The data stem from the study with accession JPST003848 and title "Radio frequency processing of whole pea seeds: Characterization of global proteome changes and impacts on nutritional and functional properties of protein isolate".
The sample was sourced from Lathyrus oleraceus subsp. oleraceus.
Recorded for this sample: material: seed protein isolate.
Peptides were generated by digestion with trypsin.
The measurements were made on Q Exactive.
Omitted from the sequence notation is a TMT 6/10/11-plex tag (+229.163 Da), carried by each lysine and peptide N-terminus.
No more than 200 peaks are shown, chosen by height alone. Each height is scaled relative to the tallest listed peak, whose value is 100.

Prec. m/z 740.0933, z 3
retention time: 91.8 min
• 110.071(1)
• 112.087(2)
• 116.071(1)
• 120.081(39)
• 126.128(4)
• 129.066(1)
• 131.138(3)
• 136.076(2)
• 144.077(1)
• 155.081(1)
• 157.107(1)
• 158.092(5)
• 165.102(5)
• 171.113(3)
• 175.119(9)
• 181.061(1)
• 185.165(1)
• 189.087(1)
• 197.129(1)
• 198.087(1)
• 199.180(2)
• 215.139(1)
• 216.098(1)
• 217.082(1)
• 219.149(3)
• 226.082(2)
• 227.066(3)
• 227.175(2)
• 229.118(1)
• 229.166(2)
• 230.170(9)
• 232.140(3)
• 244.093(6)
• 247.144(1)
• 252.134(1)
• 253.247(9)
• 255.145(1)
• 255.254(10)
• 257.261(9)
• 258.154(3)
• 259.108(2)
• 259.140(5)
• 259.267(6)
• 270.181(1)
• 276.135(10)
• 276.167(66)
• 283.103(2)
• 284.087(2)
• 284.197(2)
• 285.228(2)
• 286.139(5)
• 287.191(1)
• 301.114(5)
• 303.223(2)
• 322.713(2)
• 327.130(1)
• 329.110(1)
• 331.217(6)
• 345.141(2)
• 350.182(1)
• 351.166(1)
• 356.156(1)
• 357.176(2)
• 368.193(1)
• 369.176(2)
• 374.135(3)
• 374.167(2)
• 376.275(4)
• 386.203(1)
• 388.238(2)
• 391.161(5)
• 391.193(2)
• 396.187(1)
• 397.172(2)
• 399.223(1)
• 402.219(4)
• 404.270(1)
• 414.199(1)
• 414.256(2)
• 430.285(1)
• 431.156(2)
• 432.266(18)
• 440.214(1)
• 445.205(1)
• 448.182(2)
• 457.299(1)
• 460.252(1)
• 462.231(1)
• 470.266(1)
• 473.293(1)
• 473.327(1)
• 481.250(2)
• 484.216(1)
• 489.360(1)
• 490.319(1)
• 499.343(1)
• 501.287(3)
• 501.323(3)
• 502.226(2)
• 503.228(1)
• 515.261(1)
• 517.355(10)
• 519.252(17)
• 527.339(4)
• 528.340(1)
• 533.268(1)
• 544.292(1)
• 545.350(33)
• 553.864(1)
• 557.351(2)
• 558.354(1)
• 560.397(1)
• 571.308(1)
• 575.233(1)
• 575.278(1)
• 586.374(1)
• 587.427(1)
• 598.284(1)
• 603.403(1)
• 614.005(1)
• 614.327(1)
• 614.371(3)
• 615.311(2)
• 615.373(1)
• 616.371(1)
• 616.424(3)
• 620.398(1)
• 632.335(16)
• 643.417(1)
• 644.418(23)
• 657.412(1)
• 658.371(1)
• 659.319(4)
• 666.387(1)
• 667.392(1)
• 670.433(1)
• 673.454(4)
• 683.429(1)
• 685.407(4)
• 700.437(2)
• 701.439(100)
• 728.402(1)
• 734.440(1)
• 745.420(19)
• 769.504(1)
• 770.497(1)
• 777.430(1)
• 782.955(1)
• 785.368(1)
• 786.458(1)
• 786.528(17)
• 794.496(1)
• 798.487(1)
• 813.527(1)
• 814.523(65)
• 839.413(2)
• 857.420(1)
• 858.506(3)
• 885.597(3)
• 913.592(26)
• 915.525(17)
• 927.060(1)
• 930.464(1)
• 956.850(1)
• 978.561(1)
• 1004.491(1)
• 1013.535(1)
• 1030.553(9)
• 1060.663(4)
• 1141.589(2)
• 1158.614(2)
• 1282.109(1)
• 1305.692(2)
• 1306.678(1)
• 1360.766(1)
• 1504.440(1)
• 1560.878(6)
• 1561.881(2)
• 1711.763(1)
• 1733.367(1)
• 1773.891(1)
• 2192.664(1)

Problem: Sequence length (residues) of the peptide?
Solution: A total of 19 residues.

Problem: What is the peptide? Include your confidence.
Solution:
  TTIVGLVFQDGIILGADTR [firm]

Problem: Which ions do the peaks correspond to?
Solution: 112.087 = imm. R-NH3, 120.081 = imm. F, 126.128 = reporter ion, 129.066 = int GA, 131.138 = reporter ion, 157.107 = y1-H2O, 158.092 = y1-NH3, 171.113 = int GL, 175.119 = y1, 189.087 = int DT-CO, 197.129 = int TI-H2O, 199.180 = int II-CO, 215.139 = int TI, 216.098 = int QD-CO, 217.082 = int DT, 219.149 = int VF-CO, 227.175 = int II, 230.170 = whole tag, 244.093 = int QD, 247.144 = int VF, 258.154 = y2-H2O, 259.140 = y2-NH3, 270.181 = int IVG, 276.135 = int FQ, 276.167 = y2, 284.197 = int GII, 286.139 = int DGI, 301.114 = int QDG, 303.223 = a1, 331.217 = b1, 345.141 = int GADT, 357.176 = int LGAD, 374.167 = y3-NH3, 391.161 = int FQD, 391.193 = y3, 399.223 = int DGII, 404.270 = a2, 414.199 = int QDGI, 414.256 = b2-H2O, 432.266 = b2, 445.205 = y4-NH3, 448.182 = int FQDG, 462.231 = y4, 502.226 = y5-NH3, 503.228 = y5-NH3 iso1, 517.355 = a3, 519.252 = y5, 527.339 = b3-H2O, 528.340 = b3-H2O iso1, 545.350 = b3, 614.327 = y6-H2O, 615.311 = y6-NH3, 616.424 = a4, 632.335 = y6, 644.418 = b4, 683.429 = b5-H2O, 701.439 = b5, 745.420 = y7, 786.528 = a6, 814.523 = b6, 858.506 = y8, 885.597 = a7, 913.592 = b7, 915.525 = y9, 1013.535 = y10-NH3, 1030.553 = y10, 1060.663 = b8, 1141.589 = y11-NH3, 1158.614 = y11, 1305.692 = y12, 1360.766 = b11

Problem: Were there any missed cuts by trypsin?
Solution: Missed cleavages: none.

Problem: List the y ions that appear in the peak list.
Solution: y1, y2, y3, y4, y5, y6, y7, y8, y9, y10, y11 and y12.